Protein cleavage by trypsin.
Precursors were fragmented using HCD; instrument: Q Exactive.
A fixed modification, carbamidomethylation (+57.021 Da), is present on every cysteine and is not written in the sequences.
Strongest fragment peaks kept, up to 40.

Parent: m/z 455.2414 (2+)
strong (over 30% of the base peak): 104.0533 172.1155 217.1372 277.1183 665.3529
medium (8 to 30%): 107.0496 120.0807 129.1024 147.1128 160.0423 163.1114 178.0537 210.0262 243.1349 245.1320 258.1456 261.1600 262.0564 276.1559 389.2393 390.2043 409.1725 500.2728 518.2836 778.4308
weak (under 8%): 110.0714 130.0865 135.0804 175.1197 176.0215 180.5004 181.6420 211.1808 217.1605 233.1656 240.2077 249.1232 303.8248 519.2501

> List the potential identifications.
MLFELEK
Confidence: very strong, 99%
Lower-ranked matches: none

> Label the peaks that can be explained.
y1: 147.1128
y2: 276.1559
y3: 389.2393
y4: 518.2836
y5: 665.3529
y6: 778.4308
b2: 245.1320
y1-H2O: 129.1024
y1-NH3: 130.0865
y2-H2O: 258.1456
y4-H2O: 500.2728
a2: 217.1372
int LF-CO: 233.1656
int EL: 243.1349
int FE-CO: 249.1232
int LF: 261.1600
int FE: 277.1183
int LFE: 390.2043
immonium M: 104.0533
immonium F: 120.0807

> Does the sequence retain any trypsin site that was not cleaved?
The peptide contains none.

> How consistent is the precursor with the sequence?
The theoretical value, m/z 455.2411, yields a relative error of +0.6 ppm.